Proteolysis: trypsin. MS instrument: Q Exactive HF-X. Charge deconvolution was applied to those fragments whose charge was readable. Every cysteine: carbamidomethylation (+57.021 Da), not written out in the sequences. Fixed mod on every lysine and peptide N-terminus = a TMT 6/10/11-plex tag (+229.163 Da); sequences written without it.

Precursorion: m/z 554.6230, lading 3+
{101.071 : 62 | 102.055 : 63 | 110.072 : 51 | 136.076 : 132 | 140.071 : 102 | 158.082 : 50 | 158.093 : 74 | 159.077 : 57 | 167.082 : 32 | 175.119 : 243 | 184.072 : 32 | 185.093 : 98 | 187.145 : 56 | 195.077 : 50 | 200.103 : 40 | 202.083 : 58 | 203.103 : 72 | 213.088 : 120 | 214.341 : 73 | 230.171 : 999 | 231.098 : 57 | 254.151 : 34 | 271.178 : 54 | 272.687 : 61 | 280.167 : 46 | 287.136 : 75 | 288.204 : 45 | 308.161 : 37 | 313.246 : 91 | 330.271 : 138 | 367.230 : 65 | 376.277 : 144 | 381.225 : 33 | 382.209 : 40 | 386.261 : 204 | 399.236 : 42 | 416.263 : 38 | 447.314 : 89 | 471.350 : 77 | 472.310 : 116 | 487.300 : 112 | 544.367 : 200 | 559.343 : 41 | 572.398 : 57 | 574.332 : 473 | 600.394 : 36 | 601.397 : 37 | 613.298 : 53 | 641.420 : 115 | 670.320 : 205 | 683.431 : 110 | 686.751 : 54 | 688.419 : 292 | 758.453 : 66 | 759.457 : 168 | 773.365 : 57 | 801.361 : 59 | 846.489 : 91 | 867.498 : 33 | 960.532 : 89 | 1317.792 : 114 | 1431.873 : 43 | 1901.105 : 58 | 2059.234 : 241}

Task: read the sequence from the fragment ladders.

Converting the precursor at m/z 554.6230 (3+) to neutral mass gives 1660.847 Da.

y ladder as read from the C-terminus, with water plus a proton (19.018) as the base:
y1 376.277: +357.259 = K(+229.16)
y2 447.314: +71.037 = A
y3 544.367: +97.053 = P
y4 641.420: +97.053 = P
Beyond the last y ion, up to the whole peptide (MH+): 1020.43 = an unresolved gap

b series, read from the N-terminus, beginning at a proton (1.007):
b1 367.230: +366.223 = H with the terminal +229.16
b3 613.298: +246.068 = a gap that fits D + M (order open)
b4 670.320: +57.022 = G
b5 801.361: +131.041 = M

Between the cleavages of b 801.361 and y 641.420, by the precursor mass: 220.08 = a gap that fits G + Y (order open)

Reading, N- to C-terminus: H[246.068]GM[220.08]PPAK (unresolved stretches are given as masses).

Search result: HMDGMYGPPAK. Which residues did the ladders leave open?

The gap of 246.068 is MD, calculated 246.067.
The gap of 220.08 is YG, calculated 220.085.
Peptide mass: 1660.847 Da (calculated).

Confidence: 99%
Labelled peaks:
  230.171 tag ion
  670.320 b4
  544.367 y3
  376.277 y1
  136.076 immonium Y
  641.420 y4
  447.314 y2
  367.230 b1
  272.687 y3²⁺
  801.361 b5
  773.365 a5
  613.298 b3
  110.072 immonium H